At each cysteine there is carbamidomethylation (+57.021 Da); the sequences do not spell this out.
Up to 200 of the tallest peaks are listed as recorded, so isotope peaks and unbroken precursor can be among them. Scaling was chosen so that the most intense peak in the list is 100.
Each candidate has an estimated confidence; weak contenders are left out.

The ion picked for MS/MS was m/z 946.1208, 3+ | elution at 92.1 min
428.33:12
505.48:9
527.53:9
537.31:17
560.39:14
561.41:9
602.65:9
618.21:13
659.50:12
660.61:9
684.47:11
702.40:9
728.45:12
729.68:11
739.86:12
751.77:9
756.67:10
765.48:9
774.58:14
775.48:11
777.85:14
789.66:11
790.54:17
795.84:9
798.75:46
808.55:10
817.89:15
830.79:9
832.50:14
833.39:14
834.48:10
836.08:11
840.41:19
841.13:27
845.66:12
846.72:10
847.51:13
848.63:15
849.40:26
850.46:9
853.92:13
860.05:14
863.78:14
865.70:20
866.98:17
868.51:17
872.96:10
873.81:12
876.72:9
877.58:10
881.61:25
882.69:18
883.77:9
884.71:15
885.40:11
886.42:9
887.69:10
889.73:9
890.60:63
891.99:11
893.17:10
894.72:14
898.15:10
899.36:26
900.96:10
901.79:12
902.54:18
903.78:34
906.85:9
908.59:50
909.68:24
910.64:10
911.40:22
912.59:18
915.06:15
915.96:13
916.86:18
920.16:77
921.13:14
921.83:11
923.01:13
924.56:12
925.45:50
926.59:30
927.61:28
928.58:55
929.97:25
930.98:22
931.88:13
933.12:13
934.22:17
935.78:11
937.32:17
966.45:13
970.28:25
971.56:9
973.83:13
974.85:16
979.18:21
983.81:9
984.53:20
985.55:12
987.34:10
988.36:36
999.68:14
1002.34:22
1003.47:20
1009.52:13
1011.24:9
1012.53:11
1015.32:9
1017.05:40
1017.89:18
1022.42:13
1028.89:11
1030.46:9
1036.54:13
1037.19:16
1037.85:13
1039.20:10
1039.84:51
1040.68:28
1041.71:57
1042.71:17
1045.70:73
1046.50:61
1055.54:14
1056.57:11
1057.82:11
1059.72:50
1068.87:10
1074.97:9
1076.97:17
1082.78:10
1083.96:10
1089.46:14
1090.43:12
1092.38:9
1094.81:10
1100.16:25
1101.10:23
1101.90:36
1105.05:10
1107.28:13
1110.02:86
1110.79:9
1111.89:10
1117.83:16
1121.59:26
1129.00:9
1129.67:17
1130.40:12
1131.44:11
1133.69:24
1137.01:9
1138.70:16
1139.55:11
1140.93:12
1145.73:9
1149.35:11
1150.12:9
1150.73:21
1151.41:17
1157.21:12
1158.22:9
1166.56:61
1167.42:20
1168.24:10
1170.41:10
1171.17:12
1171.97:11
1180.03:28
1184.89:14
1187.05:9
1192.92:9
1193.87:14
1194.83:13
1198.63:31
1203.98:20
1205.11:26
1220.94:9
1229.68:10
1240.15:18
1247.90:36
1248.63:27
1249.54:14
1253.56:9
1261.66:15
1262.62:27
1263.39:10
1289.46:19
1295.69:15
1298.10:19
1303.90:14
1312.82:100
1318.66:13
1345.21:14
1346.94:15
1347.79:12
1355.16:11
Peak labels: 684.47 (y6) | 798.75 (y7) | 868.51 (b7) | 1039.84 (y9) | 1040.68 (y9 isotope) | 1138.70 (y10) | 1139.55 (y10 isotope)
Leading candidate: SINYCETPKFQ[Deamidated]LDTVLQNFSSDTK
Match confidence: possible, 50%
Competing matches: SINYCETPKFQLDTVLQNFSSDTK via the M+1 peak - unlikely, 30%; something else - unlikely, 20%
Measured neutral mass: 2835.341 Da

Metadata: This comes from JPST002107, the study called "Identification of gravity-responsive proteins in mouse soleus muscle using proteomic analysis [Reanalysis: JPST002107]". The origin of the sample is Mus musculus. Digestion was done with trypsin. Spectra were acquired by CID fragmentation; the instrument was LTQ Orbitrap Elite. MS2 resolution: low (0.5 m/z tolerance).